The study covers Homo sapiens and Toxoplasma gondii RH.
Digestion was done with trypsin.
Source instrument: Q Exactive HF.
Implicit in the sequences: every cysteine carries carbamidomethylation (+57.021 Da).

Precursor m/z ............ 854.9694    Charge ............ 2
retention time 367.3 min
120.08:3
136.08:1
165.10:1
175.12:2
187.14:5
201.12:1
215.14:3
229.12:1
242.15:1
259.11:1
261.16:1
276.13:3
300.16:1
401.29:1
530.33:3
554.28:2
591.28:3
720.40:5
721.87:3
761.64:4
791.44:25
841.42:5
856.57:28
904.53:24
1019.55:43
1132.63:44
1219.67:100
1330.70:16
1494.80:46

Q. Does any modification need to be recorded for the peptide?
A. Yes, the peptide has oxidation to kynurenine on W10.

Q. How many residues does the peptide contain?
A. Its length is 14 residues.

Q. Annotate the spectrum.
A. 175.12 [y1 +R], 401.29 [y3 +LL], 530.33 [y4 +E], 720.40 [y5 +W(+3.99)], 791.44 [y6 +A], 904.53 [y7 +I], 1019.55 [y8 +D], 1132.63 [y9 +L], 1219.67 [y10 +S], 1494.80 [y12 +FQ], 215.14 [b2 +TI], 1330.70 [y11-17], 187.14 [a2], 201.12 [int SL], 229.12 [int LD], 261.16 [int IF], 276.13 [int FQ], 300.16 [int DIA], 120.08 [imm. F]

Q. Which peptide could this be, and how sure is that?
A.
- TIFQSLDIAW(+3.99)ELLR [90%]